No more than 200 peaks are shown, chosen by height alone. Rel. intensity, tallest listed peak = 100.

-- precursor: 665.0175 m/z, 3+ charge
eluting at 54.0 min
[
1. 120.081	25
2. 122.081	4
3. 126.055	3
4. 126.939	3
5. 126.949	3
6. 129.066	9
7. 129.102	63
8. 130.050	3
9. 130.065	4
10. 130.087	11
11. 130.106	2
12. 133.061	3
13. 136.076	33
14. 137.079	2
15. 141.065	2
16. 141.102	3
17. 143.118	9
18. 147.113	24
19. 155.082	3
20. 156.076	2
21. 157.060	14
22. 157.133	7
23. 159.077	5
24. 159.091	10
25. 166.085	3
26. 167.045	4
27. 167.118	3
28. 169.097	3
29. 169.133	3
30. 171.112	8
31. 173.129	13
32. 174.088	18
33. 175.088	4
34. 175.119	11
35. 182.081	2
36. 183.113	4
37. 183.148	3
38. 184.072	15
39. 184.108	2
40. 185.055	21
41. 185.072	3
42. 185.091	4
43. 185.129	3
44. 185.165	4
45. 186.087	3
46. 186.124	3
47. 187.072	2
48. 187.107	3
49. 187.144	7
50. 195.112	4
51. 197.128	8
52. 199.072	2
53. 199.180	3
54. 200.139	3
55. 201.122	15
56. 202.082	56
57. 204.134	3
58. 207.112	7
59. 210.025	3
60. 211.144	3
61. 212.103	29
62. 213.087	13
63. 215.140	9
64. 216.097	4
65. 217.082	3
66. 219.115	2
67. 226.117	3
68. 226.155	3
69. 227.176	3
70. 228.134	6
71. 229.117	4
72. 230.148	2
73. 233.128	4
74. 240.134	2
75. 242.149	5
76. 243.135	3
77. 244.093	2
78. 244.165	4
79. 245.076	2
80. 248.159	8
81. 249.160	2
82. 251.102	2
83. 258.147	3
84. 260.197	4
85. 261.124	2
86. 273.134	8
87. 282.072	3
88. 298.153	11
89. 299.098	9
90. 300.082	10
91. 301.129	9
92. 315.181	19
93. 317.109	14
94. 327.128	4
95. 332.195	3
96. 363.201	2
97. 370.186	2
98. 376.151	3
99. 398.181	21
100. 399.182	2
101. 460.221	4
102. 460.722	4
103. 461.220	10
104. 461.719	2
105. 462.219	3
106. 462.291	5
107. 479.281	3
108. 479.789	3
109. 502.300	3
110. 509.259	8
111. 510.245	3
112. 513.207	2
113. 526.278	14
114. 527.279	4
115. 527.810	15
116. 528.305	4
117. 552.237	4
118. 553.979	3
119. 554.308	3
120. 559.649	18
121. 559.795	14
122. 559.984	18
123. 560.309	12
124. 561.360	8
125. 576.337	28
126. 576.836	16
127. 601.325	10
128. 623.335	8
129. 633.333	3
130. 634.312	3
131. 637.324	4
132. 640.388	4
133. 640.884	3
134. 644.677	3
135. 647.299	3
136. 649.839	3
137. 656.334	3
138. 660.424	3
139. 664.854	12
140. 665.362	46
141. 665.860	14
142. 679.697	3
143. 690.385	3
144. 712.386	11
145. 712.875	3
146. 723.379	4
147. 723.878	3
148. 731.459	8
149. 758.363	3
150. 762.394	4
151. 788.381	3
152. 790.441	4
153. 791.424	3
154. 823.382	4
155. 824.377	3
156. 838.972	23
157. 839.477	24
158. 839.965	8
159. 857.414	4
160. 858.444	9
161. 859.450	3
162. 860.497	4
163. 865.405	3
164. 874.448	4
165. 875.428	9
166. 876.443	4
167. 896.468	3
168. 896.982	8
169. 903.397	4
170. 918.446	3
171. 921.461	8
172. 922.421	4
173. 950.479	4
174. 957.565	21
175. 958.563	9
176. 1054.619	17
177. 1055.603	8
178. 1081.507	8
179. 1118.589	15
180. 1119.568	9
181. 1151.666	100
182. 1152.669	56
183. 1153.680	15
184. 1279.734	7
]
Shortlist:
1) NSDPNWKPPPEAVVTLTK (prob. 0.99)
Modifications: none
Mass error: -0.5 ppm
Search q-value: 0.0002
Taxon: Stylophora pistillata
Precursor neutral mass: 1992.031 Da
Order taken from the database: N1-S2, N5-W6, P10-E11, T15-L16
Ion assignments: 129.10 [y1-H2O] | 130.09 [y1-NH3] | 143.12 [int AV-CO] | 147.11 [y1] | 159.09 [W immonium] | 167.12 [int PP-CO] | 171.11 [int AV] | 173.13 [int VT-CO] | 174.09 [a2] | 183.11 [int VT-H2O] | 184.07 [b2-H2O] | 184.11 [int PN-CO] | 185.06 [b2-NH3] | 185.09 [int DP-CO] | 187.14 [int TL-CO] | 195.11 [int PP] | 197.13 [int TL-H2O] | 201.12 [int VT] | 202.08 [b2] | 212.10 [int PN] | 213.09 [int DP] | 215.14 [int TL] | 226.16 [int KP] | 230.15 [y2-H2O] | 248.16 [y2] | 249.16 [y2 isotope] | 273.13 [int NW-CO] | 299.10 [b3-H2O] | 300.08 [b3-NH3] | 301.13 [int NW] | 315.18 [int WK] | 317.11 [b3] | 327.13 [int DPN] | 398.18 [int PNW] | 399.18 [int PNW isotope] | 462.29 [y4] | 479.28 [y9^2] | 513.21 [int DPNW] | 526.28 [int PNWK] | 527.28 [int PNWK isotope] | 527.81 [y10^2] | 559.65 [y15^3] | 559.98 [y15^3 isotope] | 561.36 [y5] | 576.34 [y11^2] | 576.84 [y11^2 isotope] | 640.39 [y12^2] | 640.88 [y12^2 isotope] | 660.42 [y6] | 731.46 [y7] | 790.44 [y14^2] | 838.97 [y15^2] | 839.48 [y15^2 isotope] | 957.57 [y9] | 958.56 [y9 isotope] | 1054.62 [y10] | 1151.67 [y11] | 1152.67 [y11 isotope] | 1153.68 [y11 2nd isotope]

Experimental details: Cleavage enzyme: trypsin. Fragmentation used: HCD.